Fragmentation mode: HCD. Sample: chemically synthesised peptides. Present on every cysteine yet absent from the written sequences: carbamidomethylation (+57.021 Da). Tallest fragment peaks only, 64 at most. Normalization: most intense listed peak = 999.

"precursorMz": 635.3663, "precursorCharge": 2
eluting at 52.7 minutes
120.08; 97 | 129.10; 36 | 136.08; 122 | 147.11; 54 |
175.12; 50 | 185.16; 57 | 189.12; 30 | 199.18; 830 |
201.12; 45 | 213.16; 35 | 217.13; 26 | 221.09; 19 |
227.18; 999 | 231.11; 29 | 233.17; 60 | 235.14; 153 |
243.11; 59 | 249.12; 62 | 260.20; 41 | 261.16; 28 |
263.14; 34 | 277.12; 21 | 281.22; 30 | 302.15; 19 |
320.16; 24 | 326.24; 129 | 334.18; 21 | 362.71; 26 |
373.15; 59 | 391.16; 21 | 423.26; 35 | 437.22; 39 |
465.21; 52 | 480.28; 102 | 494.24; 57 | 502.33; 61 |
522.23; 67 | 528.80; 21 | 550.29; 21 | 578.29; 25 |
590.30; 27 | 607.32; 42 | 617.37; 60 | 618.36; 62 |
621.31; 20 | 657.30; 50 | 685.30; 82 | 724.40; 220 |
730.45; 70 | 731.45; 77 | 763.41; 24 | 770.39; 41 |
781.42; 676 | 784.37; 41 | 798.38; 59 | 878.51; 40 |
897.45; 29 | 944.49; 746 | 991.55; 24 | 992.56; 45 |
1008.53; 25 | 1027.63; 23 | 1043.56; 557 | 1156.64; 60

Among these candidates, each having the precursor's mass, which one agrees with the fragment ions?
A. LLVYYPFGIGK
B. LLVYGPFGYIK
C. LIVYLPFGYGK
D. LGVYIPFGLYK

Option B: LLVYGPFGYIK.

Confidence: 99%
Fragment ions: b2 227.18, a2 199.18, y8 944.49, y7 781.42, y9 1043.56, y6 724.40, internal VY-CO 235.14, b3 326.24, immonium Y 136.08, y4 480.28, immonium F 120.08, y10 1156.64, internal LV-CO 185.16, y1 147.11, internal YGPF 465.21, y2 260.20, y1-H2O 129.10, y3 423.26, internal LV 213.16, internal VY 263.14, y6 2+ 362.71, internal PFGYI 578.29, internal VYG 320.16, internal GYI 334.18, internal YG 221.09, internal GPF 302.15